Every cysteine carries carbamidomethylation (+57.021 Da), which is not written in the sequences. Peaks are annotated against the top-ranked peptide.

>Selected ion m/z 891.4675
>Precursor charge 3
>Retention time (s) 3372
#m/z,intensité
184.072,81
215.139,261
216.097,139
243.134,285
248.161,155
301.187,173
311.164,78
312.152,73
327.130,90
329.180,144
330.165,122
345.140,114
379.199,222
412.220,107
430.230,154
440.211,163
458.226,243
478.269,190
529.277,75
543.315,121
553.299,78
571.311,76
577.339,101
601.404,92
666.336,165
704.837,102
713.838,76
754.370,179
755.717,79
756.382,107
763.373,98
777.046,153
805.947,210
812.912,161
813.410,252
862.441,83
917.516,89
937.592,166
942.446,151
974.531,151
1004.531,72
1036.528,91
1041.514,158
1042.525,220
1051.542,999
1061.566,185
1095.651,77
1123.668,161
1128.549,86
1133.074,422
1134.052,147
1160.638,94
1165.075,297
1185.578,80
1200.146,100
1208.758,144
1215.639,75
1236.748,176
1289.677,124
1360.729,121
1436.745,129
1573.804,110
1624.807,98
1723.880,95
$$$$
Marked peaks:
y2: 248.161
y3: 379.199
y4: 478.269
y5: 577.339
y9: 917.516
y10: 974.531
y11: 1061.566
y12: 1160.638
y13: 1289.677
y14: 1436.745
y15: 1573.804
y21 2+: 1051.542
y25 2+: 1215.639
b2: 243.134
b3: 330.165
b5: 458.226
b6: 571.311
y21-H2O 2+: 1042.525
b3-H2O: 312.152
b5-H2O: 440.211
b6-H2O: 553.299
a2: 215.139
a5: 430.230
a6: 543.315
SAG internal: 216.097
SAGI internal: 329.180
ESAG internal: 345.140
PGGGLF internal: 529.277
Peptide call: IESAGIPGGGLFHFEVSGPGSVVVMTK
Certainty: 99%
Mods: none
Formula: C121H190N30O36S
Bond coverage: 15 of 26
Protein match: Tellurium resistance protein (FRAAL4477, Q0RHB2)
Position in protein: 369-395
Species: Frankia alni
Observed mass: 2671.381 Da
Stretches of unproven order: I1-E2, A4-G5, P7-F12, P19-V22, T26-K27

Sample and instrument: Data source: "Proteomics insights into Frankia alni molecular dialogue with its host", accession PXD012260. The sample was taken from Frankia alni ACN14a. Sample details: strain: ACN14a. Proteins were cut into peptides with trypsin. Instrument used: Q Exactive.